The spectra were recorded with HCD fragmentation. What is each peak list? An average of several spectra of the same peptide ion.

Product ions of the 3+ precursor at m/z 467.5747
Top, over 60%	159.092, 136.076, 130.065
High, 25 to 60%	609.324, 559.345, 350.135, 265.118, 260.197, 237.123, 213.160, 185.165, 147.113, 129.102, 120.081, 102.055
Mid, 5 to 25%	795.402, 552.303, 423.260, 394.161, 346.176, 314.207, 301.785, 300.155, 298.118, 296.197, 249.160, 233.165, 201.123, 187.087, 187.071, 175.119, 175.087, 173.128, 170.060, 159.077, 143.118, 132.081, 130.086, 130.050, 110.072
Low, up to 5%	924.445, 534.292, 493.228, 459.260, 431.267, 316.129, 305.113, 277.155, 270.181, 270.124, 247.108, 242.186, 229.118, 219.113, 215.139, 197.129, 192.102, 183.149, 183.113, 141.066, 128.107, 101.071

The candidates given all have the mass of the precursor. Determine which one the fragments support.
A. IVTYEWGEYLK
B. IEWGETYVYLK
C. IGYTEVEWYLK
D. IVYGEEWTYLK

IVTYEWGEYLK, candidate A.

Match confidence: 0.99
Peak identities: 159.092 is imm(W), 136.076 is imm(Y), 237.123 is int TY-CO, 185.165 is a2, 609.324 is y5, 147.113 is y1, 260.197 is y2, 213.160 is b2, 102.055 is imm(E), 265.118 is int TY, 129.102 is y1-H2O, 350.135 is int GEY, 130.086 is y1-NH3, 296.197 is b3-H2O, 423.260 is y3, 314.207 is b3, 795.402 is y6, 394.161 is int TYE, 187.071 is int GE, 201.123 is int VT, 249.160 is int YL-CO, 552.303 is y4, 159.077 is int GE-CO, 298.118 is int EW-H2O, 173.128 is int VT-CO, 459.260 is b4-H2O, 247.108 is int TY-H2O, 924.445 is y7, 242.186 is y2-H2O, 183.113 is int VT-H2O, 277.155 is int YL, 493.228 is int VTYE, 534.292 is y4-H2O, 316.129 is int EW